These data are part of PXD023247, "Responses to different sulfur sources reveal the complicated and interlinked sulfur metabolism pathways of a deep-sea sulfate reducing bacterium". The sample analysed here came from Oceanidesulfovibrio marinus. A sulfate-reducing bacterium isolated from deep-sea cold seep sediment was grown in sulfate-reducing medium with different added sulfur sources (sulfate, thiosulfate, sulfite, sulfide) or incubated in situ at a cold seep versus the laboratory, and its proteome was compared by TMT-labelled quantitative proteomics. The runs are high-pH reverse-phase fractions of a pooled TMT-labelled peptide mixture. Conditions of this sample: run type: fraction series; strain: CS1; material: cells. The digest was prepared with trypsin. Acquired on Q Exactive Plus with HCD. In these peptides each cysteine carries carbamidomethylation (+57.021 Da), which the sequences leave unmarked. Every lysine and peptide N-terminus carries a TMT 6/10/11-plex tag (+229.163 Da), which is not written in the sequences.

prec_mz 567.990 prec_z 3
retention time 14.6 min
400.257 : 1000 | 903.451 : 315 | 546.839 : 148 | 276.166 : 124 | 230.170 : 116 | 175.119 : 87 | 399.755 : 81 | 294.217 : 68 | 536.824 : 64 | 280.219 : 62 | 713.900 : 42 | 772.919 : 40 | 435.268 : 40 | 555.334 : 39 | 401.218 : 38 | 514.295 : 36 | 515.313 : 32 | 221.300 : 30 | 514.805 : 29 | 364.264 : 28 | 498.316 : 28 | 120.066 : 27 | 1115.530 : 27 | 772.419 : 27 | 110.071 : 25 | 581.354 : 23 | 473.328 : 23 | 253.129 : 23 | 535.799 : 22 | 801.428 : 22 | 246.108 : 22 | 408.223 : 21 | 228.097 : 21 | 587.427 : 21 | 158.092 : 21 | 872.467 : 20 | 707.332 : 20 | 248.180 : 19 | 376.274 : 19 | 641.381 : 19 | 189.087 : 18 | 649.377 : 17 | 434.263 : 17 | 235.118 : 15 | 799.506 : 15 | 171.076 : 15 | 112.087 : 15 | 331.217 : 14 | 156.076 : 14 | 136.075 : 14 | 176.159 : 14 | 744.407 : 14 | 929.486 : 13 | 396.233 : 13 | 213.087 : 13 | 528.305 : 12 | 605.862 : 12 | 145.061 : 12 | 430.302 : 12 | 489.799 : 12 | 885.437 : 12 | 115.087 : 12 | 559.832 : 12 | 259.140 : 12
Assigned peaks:
m/z 112.087: R-NH3 immonium
m/z 158.092: y1-NH3
m/z 175.119: y1
m/z 213.087: PD internal
m/z 230.170: intact tag
m/z 259.140: y2-NH3
m/z 276.166: y2
m/z 294.217: b1++
m/z 400.257: b3++
m/z 489.799: b5-NH3++
m/z 498.316: b5++
m/z 587.427: b1
m/z 605.862: b7++
m/z 649.377: b8++
m/z 707.332: y6
m/z 713.900: b9++
m/z 799.506: b3
m/z 885.437: y8-H2O
m/z 903.451: y8
m/z 1115.530: y10
Shortlist:
1. KPDPVTNSETR, 0.99
Mods: only the fixed ones; Chemical formula: C67[13C]8H126N18[15N]2O24; Calculated mass: 1700.9463 Da; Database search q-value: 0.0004; Specificity: one end was not made by the enzyme; Order taken from the database: P2-D3, P4-V5, T6-N7